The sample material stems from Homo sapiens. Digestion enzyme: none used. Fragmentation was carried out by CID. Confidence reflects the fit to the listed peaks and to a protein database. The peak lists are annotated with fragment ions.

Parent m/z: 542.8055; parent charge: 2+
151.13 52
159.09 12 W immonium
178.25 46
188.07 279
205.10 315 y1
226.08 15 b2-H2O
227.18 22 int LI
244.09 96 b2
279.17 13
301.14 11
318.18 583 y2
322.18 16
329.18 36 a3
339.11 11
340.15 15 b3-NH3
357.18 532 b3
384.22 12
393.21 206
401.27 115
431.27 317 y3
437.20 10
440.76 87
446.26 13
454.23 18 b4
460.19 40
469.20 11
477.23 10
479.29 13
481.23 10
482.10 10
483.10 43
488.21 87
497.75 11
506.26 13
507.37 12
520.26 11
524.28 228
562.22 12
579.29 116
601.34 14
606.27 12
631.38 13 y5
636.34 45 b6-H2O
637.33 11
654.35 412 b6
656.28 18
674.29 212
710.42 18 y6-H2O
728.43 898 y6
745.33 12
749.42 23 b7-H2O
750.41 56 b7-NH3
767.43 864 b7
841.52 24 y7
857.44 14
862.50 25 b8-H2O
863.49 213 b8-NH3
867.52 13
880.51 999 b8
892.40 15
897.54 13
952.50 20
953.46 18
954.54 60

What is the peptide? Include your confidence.
NEIPSLILW (very high, 99%)

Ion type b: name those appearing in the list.
b2, b3, b4, b6, b7 and b8.